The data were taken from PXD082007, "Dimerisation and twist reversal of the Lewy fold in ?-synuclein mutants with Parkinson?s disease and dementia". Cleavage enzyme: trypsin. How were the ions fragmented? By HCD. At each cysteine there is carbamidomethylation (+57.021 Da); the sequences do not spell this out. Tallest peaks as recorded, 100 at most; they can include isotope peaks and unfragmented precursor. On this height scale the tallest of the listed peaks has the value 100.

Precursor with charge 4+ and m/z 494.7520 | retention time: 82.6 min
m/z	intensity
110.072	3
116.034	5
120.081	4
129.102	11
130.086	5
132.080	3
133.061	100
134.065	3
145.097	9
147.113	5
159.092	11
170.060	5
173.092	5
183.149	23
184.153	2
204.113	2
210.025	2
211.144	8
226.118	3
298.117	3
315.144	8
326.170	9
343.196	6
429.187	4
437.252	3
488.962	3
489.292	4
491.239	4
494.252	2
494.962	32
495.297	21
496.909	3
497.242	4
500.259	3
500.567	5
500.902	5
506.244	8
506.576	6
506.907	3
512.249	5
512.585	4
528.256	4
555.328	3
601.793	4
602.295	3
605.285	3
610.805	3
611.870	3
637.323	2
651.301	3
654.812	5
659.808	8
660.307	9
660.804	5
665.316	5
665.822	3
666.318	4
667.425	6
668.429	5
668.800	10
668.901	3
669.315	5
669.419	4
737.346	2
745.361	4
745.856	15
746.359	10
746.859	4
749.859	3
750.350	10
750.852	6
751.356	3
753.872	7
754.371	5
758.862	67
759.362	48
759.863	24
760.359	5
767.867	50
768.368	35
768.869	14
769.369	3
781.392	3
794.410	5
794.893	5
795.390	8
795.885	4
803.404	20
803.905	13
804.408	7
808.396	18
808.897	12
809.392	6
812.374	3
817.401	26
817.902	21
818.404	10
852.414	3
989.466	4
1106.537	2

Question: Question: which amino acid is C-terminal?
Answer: The residue is asparagine (N).

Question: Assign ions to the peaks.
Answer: 133.061 (y1 +N), 343.196 (y3 +PI), 315.144 (b2 +WQ), 429.187 (b3 +N), 528.256 (b4 +V), 665.316 (b5 +H), 812.374 (b6 +F), 767.867 (b13^2+), 512.249 (b13^3+), 817.401 (b14^2+ +V), 116.034 (y1-NH3), 326.170 (y3-NH3), 298.117 (b2-NH3), 659.808 (b11-H2O^2+), 660.307 (b11-NH3^2+), 758.862 (b13-H2O^2+), 808.396 (b14-H2O^2+), 500.259 (a4), 637.323 (a5), 183.149 (int. PI-CO), 211.144 (int. PI), 110.072 (imm H), 120.081 (imm F), 159.092 (imm W), 134.065 (y1 isotope), 184.153 (int. PI-CO isotope), 512.585 (b13^3+ isotope), 660.804 (b11-NH3^2+ isotope), 666.318 (b5 isotope), 759.362 (b13-H2O^2+ isotope), 759.863 (b13-H2O^2+ 2nd isotope), 760.359 (b13-H2O^2+ 3rd isotope), 768.368 (b13^2+ isotope), 768.869 (b13^2+ 2nd isotope), 769.369 (b13^2+ 3rd isotope), 808.897 (b14-H2O^2+ isotope), 809.392 (b14-H2O^2+ 2nd isotope), 817.902 (b14^2+ isotope), 818.404 (b14^2+ 2nd isotope)

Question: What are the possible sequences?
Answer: WQNVHFHRSGSPTVPIN (prob. 99%)

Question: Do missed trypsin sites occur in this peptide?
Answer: missed=1; after R8.

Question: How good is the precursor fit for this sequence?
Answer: The calculated m/z equals 494.7526; accordingly, the error equals -1.2 ppm.

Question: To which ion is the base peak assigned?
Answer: For m/z 133.061, the assignment is y1: the last residue (N), charge 1+.